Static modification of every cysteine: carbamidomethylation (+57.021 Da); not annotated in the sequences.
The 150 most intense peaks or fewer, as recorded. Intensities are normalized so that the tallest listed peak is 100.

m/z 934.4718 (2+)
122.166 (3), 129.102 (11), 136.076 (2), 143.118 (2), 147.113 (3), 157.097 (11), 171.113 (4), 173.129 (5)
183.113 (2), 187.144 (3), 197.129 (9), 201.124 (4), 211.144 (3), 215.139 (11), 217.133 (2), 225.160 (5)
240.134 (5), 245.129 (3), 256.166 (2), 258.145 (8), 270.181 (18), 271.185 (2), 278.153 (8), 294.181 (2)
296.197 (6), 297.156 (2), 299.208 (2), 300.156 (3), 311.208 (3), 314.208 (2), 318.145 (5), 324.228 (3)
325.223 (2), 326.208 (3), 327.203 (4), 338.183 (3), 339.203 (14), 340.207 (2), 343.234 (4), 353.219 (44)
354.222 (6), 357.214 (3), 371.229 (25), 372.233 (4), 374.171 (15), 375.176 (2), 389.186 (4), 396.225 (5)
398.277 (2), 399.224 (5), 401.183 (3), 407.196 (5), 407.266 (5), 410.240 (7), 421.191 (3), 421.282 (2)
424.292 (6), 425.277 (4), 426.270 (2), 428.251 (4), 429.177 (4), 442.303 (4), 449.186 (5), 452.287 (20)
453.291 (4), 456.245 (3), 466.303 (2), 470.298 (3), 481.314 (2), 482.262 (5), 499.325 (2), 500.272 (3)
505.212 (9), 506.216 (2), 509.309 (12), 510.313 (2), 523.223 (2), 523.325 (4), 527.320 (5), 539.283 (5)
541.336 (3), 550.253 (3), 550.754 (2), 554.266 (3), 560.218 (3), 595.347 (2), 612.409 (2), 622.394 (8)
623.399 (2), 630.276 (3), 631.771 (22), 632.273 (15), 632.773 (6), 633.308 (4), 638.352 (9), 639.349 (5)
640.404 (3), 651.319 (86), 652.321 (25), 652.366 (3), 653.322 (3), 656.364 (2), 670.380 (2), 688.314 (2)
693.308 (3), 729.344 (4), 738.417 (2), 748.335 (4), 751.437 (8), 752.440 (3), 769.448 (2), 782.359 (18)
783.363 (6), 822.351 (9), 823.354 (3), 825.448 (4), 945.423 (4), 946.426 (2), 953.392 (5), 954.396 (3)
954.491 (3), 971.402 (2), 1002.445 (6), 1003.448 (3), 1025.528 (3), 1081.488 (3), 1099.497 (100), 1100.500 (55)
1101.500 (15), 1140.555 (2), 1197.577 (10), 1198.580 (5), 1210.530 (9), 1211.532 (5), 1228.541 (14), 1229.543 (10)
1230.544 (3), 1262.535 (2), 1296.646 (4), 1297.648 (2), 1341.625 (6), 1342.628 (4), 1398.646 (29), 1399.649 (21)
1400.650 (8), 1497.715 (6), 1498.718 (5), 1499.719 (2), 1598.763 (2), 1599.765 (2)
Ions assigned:
  147.113 y1+ +K
  278.153 y2+ +M
  407.196 y3+ +E
  554.266 y4+ +F
  651.319 y5+ +P
  782.359 y6+ +M
  945.423 y7+ +Y
  1002.445 y8+ +G
  1099.497 y9+ +P
  550.253 y9++
  1228.541 y10+ +E
  1341.625 y11+ +L
  1398.646 y12+ +G
  1497.715 y13+ +V
  1598.763 y14+ +T
  157.097 b2+ +GV
  270.181 b3+ +L
  371.229 b4+ +T
  470.298 b5+ +V
  527.320 b6+ +G
  640.404 b7+ +L
  769.448 b8+ +E
  389.186 y3-H2O+
  633.308 y5-H2O+
  1081.488 y9-H2O+
  1210.530 y10-H2O+
  353.219 b4-H2O+
  452.287 b5-H2O+
  509.309 b6-H2O+
  622.394 b7-H2O+
  751.437 b8-H2O+
  129.102 a2+
  343.234 a4+
  442.303 a5+
  499.325 a6+
  612.409 a7+
  143.118 int(GL-CO)
  171.113 int(GL)
  173.129 int(TV-CO)
  183.113 int(TV-H2O)
  187.144 int(LT-CO)
  197.129 int(LT-H2O)
  201.124 int(TV)
  215.139 int(LT)
  217.133 int(PF-CO)
  240.134 int(TVG-H2O)
  245.129 int(PF)
  258.145 int(TVG)
  296.197 int(VLT-H2O)
  300.156 int(GLE)
  314.208 int(VLT)
  318.145 int(PGY)
  374.171 int(PFE)
  399.224 int(VGLE)
  449.186 int(PGYM)
  505.212 int(MPFE)
  693.308 int(PGYMPF)
  136.076 imm. Y
  271.185 b3+ iso1
  354.222 b4-H2O+ iso1
  372.233 b4+ iso1
  375.176 int(PFE) iso1
  453.291 b5-H2O+ iso1
  506.216 int(MPFE) iso1
  510.313 b6-H2O+ iso1
  550.754 y9++ iso1
  623.399 b7-H2O+ iso1
  652.321 y5+ iso1
  653.322 y5+ iso2
  752.440 b8-H2O+ iso1
  783.363 y6+ iso1
  946.426 y7+ iso1
  1003.448 y8+ iso1
  1100.500 y9+ iso1
  1101.500 y9+ iso2
  1211.532 y10-H2O+ iso1
  1229.543 y10+ iso1
  1230.544 y10+ iso2
  1342.628 y11+ iso1
  1399.649 y12+ iso1
  1400.650 y12+ iso2
  1498.718 y13+ iso1
  1499.719 y13+ iso2
  1599.765 y14+ iso1
Suggested sequence: GVLTVGLEPGYMPFEMK (very high)
Precursor mass error: +1.6 ppm
Matched intensity: 75%
Backbone bonds with an ion: 15 of 16
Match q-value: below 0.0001
Measured neutral mass: 1866.929 Da
Order not fixed by the main ion series: G1-V2

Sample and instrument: The study covers Sulfurospirillum multivorans and Sulfurospirillum cavolei NBRC 109482. The sample: material: cells; extract: crude extract, short SDS gel cleanup. The digestion used trypsin. Instrument: Orbitrap Fusion, HCD.